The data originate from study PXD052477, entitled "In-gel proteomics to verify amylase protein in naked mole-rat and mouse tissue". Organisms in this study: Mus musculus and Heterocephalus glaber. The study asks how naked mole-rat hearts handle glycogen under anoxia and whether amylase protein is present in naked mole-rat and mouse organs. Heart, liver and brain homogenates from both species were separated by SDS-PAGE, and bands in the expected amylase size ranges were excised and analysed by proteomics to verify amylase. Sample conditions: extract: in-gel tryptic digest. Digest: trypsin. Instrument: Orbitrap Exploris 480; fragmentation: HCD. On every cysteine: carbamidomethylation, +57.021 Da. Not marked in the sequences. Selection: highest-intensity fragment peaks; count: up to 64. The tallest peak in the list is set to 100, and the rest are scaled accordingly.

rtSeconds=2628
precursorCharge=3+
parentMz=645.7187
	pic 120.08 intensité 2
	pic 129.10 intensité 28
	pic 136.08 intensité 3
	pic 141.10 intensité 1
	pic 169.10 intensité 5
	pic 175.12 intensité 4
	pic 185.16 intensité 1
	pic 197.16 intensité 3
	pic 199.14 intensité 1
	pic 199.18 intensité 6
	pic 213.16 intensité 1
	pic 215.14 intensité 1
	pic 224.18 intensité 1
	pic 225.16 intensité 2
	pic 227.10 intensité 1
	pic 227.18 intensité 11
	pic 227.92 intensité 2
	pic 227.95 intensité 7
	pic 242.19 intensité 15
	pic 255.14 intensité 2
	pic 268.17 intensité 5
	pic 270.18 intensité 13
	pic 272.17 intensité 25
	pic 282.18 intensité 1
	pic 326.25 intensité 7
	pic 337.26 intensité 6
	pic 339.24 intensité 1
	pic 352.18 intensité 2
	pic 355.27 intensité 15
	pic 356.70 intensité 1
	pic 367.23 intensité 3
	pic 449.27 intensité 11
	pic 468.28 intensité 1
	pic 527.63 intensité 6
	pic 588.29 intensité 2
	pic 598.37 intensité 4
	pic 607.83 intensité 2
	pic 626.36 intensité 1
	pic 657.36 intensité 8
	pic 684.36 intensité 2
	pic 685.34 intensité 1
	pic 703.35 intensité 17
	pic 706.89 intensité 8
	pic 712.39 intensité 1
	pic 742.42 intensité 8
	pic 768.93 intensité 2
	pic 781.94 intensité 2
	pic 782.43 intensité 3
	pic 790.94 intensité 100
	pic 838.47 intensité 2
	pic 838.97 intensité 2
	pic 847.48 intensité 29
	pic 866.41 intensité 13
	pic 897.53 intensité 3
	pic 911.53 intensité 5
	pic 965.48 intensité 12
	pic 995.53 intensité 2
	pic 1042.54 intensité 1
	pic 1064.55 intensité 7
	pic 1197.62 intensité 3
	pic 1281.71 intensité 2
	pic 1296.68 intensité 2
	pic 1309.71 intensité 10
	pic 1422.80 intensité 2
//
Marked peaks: y1 +R 175.12, y2 +P 272.17, y7 897.53, y7^2+ 449.27, y10^2+ +TTD 607.83, y11^2+ +V 657.36, y12^2+ +V 706.89, y13^2+ +A 742.42, y14^2+ +P 790.94, y14^3+ 527.63, y15^2+ +L 847.48, y16^2+ +K 911.53, b2 +LK 242.19, b3 +L 355.27, y2-17 255.14, y8-17 995.53, y10-17 1197.62, y11-17 1296.68, y14-18^2+ 781.94, y14-17^2+ 782.43, y15-18^2+ 838.47, y15-17^2+ 838.97, b2-18 224.18, b2-17 225.16, b3-18 337.26, int PA-28 141.10, int PA 169.10, int VV 199.14, int EP 227.10, int PAV 268.17, int AVV 270.18, int LPA 282.18, int KLP 339.24, int PAVV 367.23, int PAVVT 468.28
Sequence: LKLPAVVTTDLRLNEPR 0.99
Calculated monoisotopic mass: 1934.1313 Da
Matched intensity: 66%
Bonds covered: 10 of 16
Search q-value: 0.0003
Precursor neutral mass: 1934.134 Da